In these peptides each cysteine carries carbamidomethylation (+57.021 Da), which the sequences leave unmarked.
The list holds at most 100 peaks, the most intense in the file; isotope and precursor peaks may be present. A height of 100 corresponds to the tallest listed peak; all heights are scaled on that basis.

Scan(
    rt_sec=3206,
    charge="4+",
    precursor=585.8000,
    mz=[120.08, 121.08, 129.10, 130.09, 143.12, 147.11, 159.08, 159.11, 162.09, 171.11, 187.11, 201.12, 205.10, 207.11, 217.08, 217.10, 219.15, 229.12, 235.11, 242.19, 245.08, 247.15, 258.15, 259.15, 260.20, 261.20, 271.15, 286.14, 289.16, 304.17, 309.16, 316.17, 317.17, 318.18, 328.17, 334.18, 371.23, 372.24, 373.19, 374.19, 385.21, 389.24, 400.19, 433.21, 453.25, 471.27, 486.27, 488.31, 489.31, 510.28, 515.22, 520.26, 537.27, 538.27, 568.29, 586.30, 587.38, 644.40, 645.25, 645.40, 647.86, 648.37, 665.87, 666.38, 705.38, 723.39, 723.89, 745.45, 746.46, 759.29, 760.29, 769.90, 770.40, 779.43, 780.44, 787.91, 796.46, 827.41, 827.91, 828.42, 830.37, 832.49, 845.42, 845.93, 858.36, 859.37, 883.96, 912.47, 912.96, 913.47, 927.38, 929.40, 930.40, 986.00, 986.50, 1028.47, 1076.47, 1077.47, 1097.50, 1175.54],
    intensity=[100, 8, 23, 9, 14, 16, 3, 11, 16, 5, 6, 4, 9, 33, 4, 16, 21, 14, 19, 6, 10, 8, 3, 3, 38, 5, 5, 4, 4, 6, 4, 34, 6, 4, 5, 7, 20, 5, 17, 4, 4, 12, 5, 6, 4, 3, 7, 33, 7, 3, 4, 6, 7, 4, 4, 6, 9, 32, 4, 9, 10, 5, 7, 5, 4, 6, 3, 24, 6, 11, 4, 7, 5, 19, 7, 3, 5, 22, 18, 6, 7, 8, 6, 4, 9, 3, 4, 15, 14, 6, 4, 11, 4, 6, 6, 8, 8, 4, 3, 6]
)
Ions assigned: y1 +K (147.11) | y2 +L (260.20) | y3 +E (389.24) | y4 +V (488.31) | y6 +GV (644.40) | y7 +T (745.45) | y8 +S (832.49) | y12++ (665.87) | y13++ +D (723.39) | y14++ +E (787.91) | y15++ +D (845.42) | b2 +FS (235.11) | b3 +V (334.18) | y1-H2O (129.10) | y1-NH3 (130.09) | y2-H2O (242.19) | y3-H2O (371.23) | b2-H2O (217.10) | b3-H2O (316.17) | b5-H2O (520.26) | a2 (207.11) | internal GI-CO (143.12) | internal TG (159.08) | internal SV-CO (159.11) | internal GI (171.11) | internal SV (187.11) | internal ID-CO (201.12) | internal FG (205.10) | internal DE-CO (217.08) | internal VF-CO (219.15) | internal ID (229.12) | internal DE (245.08) | internal VF (247.15) | internal TGV (258.15) | internal GID (286.14) | internal VFG (304.17) | internal FGI (318.18) | internal GVVE (385.21) | internal ERN (400.19) | internal FGID (433.21) | internal DERN (515.22) | immonium F (120.08) | immonium F isotope (121.08) | y2 isotope (261.20) | b3-H2O isotope (317.17) | y3-H2O isotope (372.24) | y4 isotope (489.31) | y6 isotope (645.40) | y12++ isotope (666.38) | y13++ isotope (723.89) | y7 isotope (746.46) | y15++ isotope (845.93)
Best hit: FSVFGIDEDERNVSTGVVELK
Match confidence: very strong
Not ruled out: nothing close
Calculated mass: 2339.1645 Da
Precursor error: +2.7 ppm
Share of listed intensity explained: 65%
Bonds covered: 13 of 20
Protein's organism: Homo sapiens
Stretches of unproven order: F1-S2, F4-I6, E10-V13, G16-V17

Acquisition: The material is from Homo sapiens. The digesting enzyme was trypsin. Tandem mass spectra were obtained by HCD.